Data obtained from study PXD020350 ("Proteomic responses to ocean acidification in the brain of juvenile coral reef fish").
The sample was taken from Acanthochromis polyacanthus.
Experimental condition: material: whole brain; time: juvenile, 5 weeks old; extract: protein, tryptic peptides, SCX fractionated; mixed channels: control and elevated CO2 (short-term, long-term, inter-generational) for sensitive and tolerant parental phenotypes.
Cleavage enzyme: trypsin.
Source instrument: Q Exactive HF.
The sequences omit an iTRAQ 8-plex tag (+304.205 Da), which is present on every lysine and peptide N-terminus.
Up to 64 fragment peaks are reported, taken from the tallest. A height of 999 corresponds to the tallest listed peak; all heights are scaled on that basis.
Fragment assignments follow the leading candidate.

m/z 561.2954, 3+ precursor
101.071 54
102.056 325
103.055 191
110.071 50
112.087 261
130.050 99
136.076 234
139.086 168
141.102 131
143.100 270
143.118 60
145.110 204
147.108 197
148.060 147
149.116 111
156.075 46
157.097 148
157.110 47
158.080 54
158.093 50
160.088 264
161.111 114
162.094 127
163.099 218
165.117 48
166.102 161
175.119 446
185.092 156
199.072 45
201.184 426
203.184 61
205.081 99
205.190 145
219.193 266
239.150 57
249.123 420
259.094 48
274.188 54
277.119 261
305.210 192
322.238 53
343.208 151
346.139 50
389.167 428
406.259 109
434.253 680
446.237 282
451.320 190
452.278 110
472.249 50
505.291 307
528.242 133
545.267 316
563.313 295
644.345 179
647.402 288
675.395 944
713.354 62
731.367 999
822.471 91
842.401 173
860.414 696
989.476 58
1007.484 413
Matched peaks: y1 +E 148.060, y2 +G 205.081, y4 +PS 389.167, y5 +R 545.267, y6 +V 644.345, y7 +S 731.367, y8 +E 860.414, y9 +F 1007.484, b1 +E 434.253, b2 +A 505.291, b4 +GI 675.395, b5 +F 822.471, y1-H2O 130.050, y5-NH3 528.242, y7-H2O 713.354, y8-H2O 842.401, y9-H2O 989.476, a1 406.259, a4 647.402, internal PS-CO 157.097, internal PS 185.092, internal FE-CO 249.123, internal FE 277.119, internal SVR 343.208, internal ESVR 472.249, immonium E 102.056, immonium R-NH3 112.087, tag ion 305.210
Possible identities:
1) EAGIFESVRPSGE, firm
Precursor error: +1.1 ppm
Bond coverage: 10 of 12
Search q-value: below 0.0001
Neutral mass: 1680.864 Da
Residues the ladder does not order: G3-I4, P10-S11